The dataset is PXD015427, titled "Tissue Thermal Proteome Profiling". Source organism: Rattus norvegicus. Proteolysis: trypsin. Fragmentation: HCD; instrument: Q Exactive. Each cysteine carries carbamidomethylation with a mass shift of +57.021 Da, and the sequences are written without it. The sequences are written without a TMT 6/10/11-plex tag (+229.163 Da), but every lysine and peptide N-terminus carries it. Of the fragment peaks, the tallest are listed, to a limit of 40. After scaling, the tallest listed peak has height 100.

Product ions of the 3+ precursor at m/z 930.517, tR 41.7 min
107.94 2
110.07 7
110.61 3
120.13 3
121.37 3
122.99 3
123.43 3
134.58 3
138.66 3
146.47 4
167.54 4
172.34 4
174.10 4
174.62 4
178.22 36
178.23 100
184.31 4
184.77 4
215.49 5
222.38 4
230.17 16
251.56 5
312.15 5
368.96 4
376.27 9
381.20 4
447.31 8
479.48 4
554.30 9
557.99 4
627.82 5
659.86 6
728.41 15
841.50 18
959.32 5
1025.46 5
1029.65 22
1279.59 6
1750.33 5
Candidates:
  DGNVLLHEM(ox)QIQHPTASLIAK, probability 0.65
  DGNVLLHEM(ox)QIQHPTASIIAK, probability 0.25
The sequence fits with Ile and with Leu.
Measured neutral mass: 2788.529 Da
Ions assigned (top candidate): {"imm(H)": 110.07, "intact tag": 230.17, "y1": 376.27, "y2": 447.31, "b8^2": 554.30, "b9^2": 627.82, "b5": 728.41, "b6": 841.50, "y8": 1029.65}